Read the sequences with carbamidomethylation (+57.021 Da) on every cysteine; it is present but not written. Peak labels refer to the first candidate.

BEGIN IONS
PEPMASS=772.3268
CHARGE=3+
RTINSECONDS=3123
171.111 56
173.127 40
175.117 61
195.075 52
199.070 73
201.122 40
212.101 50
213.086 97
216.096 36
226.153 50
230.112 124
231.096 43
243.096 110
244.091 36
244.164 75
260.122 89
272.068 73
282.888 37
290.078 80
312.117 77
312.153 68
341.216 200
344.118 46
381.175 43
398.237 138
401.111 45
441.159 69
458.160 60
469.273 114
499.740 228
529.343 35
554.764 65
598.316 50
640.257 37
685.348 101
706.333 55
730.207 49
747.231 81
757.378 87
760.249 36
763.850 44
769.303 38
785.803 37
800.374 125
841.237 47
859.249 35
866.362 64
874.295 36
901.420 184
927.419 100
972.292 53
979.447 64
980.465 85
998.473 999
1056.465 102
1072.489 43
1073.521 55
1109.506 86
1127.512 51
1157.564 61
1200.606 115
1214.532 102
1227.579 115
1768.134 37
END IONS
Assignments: 244.164 y2; 341.216 y3; 171.111 y3++; 398.237 y4; 469.273 y5; 598.316 y6; 685.348 y7; 800.374 y8; 901.420 y9; 998.473 y10; 499.740 y10++; 1227.579 y12; 243.096 b2; 760.249 b6; 874.295 b7; 226.153 y2-H2O; 980.465 y10-H2O; 1109.506 y11-NH3; 554.764 y11-H2O++; 972.292 b8-NH3; 173.127 int VT-CO; 201.122 int VT; 212.101 int TQ-H2O; 216.096 int EN-CO; 230.112 int TQ; 244.091 int EN; 272.068 int EC-H2O; 290.078 int EC; 344.118 int NND; 458.160 int NNND
Matches:
1. (ac)-AECENNNDVTQPTDSEAGPPK 99%
Chemical formula: C92H143N27O41S | Theoretical neutral mass: 2313.9655 Da | Share of listed intensity explained: 62% | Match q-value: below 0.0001 | Precursor neutral mass: 2313.959 Da | Stretches of unproven order: A1-E2, C3-N6, D8-V9, T10-Q11, P20-K21

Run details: The sample was sourced from Sparus aurata. The sample: material: skin mucus; treatment: hypoxia. The digesting enzyme was trypsin. MS used: Q Exactive.